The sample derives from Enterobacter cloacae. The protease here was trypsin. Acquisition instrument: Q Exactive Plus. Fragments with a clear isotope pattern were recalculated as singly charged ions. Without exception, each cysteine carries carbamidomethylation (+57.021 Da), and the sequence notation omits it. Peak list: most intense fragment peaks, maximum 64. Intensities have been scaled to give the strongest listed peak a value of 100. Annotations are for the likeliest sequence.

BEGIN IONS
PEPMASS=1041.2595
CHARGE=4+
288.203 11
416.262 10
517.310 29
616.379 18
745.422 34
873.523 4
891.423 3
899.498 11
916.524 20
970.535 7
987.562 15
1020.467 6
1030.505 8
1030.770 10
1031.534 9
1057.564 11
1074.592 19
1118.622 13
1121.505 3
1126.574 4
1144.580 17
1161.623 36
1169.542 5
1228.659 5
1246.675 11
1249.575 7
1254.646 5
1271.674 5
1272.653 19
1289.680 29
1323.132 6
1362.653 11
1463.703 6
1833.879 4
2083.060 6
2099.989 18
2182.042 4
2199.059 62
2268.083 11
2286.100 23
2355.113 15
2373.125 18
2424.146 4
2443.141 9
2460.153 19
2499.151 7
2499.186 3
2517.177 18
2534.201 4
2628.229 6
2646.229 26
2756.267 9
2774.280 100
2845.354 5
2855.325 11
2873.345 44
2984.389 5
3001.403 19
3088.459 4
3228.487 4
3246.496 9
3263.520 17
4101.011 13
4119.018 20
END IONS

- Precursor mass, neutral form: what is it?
  4161.009 Da, i.e. (m/z − 1.00728) × 4.

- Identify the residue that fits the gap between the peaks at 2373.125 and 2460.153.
  The gap comes to 87.028. The residue that fits is serine (S), residue mass 87.032.

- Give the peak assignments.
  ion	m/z
y2	288.203
y3	416.262
y4	517.310
y5	616.379
y6	745.422
y7	916.524
y8	987.562
y9	1074.592
y10	1161.623
y11	1289.680
b7	891.423
b8	1020.467
b9	1121.505
b10	1249.575
b11	1362.653
b12	1463.703
b15	1833.879
b17	2099.989
b18	2199.059
b19	2286.100
b20	2373.125
b21	2460.153
b22	2517.177
b23 2+	1323.132
b24	2774.280
b25	2873.345
b26	3001.403
b27	3088.459
b29	3246.496
y7-NH3	899.498
y8-NH3	970.535
y9-NH3	1057.564
y11-H2O	1271.674
y11-NH3	1272.653
b18-NH3	2182.042
b19-H2O	2268.083
b20-H2O	2355.113
b21-NH3	2443.141
b22-H2O	2499.151
b23-NH3	2628.229
b24-H2O	2756.267
b25-H2O	2855.325
b26-NH3	2984.389
b29-H2O	3228.487
a25	2845.354

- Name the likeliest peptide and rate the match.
  KDIENQYETQITQIEHEVSSSGQEVQSSAK(carb)EVTQLR - high, 90%

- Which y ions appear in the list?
  y2, y3, y4, y5, y6, y7, y8, y9, y10 and y11.